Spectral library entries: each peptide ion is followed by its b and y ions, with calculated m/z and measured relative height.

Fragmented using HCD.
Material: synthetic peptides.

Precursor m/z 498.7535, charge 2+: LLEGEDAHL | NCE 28
#1 132.102 | 20 (y1)
#2 227.175 | 42 (b2)
#3 269.161 | 29 (y2)
#4 340.198 | 13 (y3)
#5 356.218 | 3 (b3)
#6 442.211 | 5 (y8++)
#7 455.225 | 8 (y4)
#8 584.267 | 3 (y5)
#9 641.289 | 45 (y6)
#10 770.332 | 100 (y7)
#11 865.405 | 2 (b8)
#12 883.416 | 25 (y8)

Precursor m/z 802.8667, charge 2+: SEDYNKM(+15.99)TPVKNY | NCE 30
#1 217.082 | 66 (b2)
#2 296.124 | 60 (y2)
#3 332.109 | 99 (b3)
#4 424.219 | 100 (y3)
#5 493.200 | 13 (b8++)
#6 555.784 | 11 (y9++)
#7 609.215 | 13 (b5)
#8 620.340 | 57 (y5)
#9 637.316 | 28 (y10++)
#10 694.829 | 36 (y11++)
#11 712.330 | 66 (b12++)
#12 868.423 | 16 (y7)
#13 884.345 | 15 (b7)
#14 985.393 | 70 (b8)
#15 996.518 | 17 (y8)
#16 1110.561 | 16 (y9)
#17 1181.514 | 63 (b10)
#18 1309.609 | 15 (b11)
#19 1388.651 | 12 (y11)

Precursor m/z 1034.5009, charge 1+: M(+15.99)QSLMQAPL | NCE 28
#1 229.155 | 28 (y2)
#2 276.101 | 52 (b2)
#3 300.192 | 10 (y3)
#4 363.133 | 29 (b3)
#5 428.250 | 5 (y4)
#6 476.217 | 50 (b4)
#7 559.291 | 4 (y5)
#8 607.258 | 42 (b5)
#9 672.375 | 2 (y6)
#10 735.316 | 39 (b6)
#11 806.354 | 100 (b7)

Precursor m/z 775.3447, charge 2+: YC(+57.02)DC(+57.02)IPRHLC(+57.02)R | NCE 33
#1 175.119 | 30 (y1)
#2 324.101 | 13 (b2)
#3 335.150 | 5 (y2)
#4 419.727 | 13 (y6++)
#5 439.128 | 9 (b3)
#6 448.234 | 6 (y3)
#7 476.269 | 6 (y7++)
#8 556.284 | 100 (y8++)
#9 585.293 | 16 (y4)
#10 599.159 | 8 (b4)
#11 613.798 | 10 (y9++)
#12 693.813 | 4 (y10++)
#13 838.446 | 6 (y6)
#14 965.397 | 6 (b7)
#15 1102.456 | 3 (b8)
#16 1215.540 | 3 (b9)
#17 1226.588 | 2 (y9)
#18 1375.570 | 4 (b10)

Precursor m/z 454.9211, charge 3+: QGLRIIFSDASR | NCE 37
#1 175.119 | 53 (y1)
#2 262.151 | 12 (y2)
#3 299.171 | 4 (b3)
#4 333.188 | 100 (y3)
#5 448.215 | 43 (y4)
#6 455.272 | 22 (b4)
#7 535.247 | 78 (y5)
#8 568.357 | 14 (b5)
#9 617.849 | 21 (y11++)
#10 681.441 | 4 (b6)
#11 682.315 | 54 (y6)
#12 795.400 | 11 (y7)

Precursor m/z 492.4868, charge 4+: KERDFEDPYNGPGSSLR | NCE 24
#1 175.119 | 7 (y1)
#2 226.119 | 2 (b5+++)
#3 231.637 | 5 (y4++)
#4 265.140 | 2 (b4++)
#5 288.203 | 7 (y2)
#6 308.674 | 99 (y6++)
#7 337.185 | 39 (y7++)
#8 375.235 | 29 (y3)
#9 432.195 | 12 (b10+++)
#10 451.202 | 22 (b11+++)
#11 460.709 | 27 (b7++)
#12 462.267 | 42 (y4)
#13 509.235 | 52 (b8++)
#14 519.289 | 100 (y5)
#15 590.767 | 77 (b9++)
#16 616.341 | 49 (y6)
#17 647.789 | 31 (b10++)
#18 673.363 | 28 (y7)
#19 676.299 | 61 (b11++)
#20 787.406 | 9 (y8)
#21 920.411 | 8 (b7)

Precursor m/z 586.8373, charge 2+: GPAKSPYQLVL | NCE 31
#1 132.102 | 5 (y1)
#2 155.081 | 18 (b2)
#3 226.119 | 12 (b3)
#4 231.170 | 39 (y2)
#5 344.254 | 3 (y3)
#6 351.184 | 4 (b7++)
#7 354.214 | 18 (b4)
#8 415.214 | 100 (b8++)
#9 441.246 | 13 (b5)
#10 471.756 | 59 (b9++)
#11 521.290 | 8 (b10++)
#12 538.298 | 4 (b6)
#13 558.327 | 7 (y10++)
#14 701.362 | 20 (b7)
#15 829.420 | 75 (b8)
#16 942.504 | 90 (b9)
#17 947.556 | 3 (y8)
#18 1018.593 | 2 (y9)
#19 1041.573 | 5 (b10)

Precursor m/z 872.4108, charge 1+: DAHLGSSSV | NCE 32
#1 292.150 | 1 (y3)
#2 324.130 | 100 (b3)
#3 437.214 | 32 (b4)
#4 494.236 | 17 (b5)
#5 549.288 | 7 (y6)
#6 581.268 | 12 (b6)
#7 668.300 | 7 (b7)
#8 686.347 | 19 (y7)
#9 755.332 | 4 (b8)
#10 757.384 | 3 (y8)